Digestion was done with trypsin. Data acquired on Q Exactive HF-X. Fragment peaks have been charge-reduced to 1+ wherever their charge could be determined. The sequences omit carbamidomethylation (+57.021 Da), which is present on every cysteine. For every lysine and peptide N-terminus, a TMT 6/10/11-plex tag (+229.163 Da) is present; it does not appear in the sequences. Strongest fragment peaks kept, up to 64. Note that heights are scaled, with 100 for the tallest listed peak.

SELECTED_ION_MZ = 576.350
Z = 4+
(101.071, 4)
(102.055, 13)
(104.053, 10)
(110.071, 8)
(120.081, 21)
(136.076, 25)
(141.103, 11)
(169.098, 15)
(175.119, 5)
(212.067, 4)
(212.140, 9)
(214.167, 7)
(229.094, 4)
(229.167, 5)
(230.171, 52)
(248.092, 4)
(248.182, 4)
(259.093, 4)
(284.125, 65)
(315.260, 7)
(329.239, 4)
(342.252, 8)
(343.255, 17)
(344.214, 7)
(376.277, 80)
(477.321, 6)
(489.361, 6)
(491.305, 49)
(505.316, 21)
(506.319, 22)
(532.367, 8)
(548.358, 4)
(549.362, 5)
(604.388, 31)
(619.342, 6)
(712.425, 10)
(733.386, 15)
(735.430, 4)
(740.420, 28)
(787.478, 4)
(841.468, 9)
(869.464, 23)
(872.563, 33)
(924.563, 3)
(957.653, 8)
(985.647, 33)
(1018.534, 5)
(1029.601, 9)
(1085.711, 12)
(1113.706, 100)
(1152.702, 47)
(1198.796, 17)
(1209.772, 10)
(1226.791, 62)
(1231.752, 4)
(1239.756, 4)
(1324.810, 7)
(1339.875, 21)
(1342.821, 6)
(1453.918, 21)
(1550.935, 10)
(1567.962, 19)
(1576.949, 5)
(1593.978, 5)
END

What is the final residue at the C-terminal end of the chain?
Lysine (K)

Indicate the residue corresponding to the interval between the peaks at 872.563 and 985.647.
The spacing comes out at 113.084. That corresponds to leucine or isoleucine (L/I), residue mass 113.084.

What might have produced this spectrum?
VADKIQLINNMLDK - 99%

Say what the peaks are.
b6	1113.706
y1	376.277
b7	1226.791
cleaved tag	230.171
y2	491.305
b4	872.563
b5	985.647
y3	604.388
b9	1453.918
b8	1339.875
b10	1567.962
a7	1198.796
a6	1085.711
immonium M	104.053
b10-NH3	1550.935
b7-NH3	1209.772
a5	957.653
internal-NN	229.094
immonium Q	101.071
b1	329.239
y4	735.430

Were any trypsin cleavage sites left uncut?
Missed cleavage count: 1; located after K4.

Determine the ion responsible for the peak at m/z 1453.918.
The annotation at m/z 1453.918 is b9, which stands for the first 9 residues (VADKIQLIN), charge 1+.

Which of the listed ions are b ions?
b1, b4, b5, b6, b7, b8, b9 and b10.

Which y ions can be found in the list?
y1, y2, y3 and y4.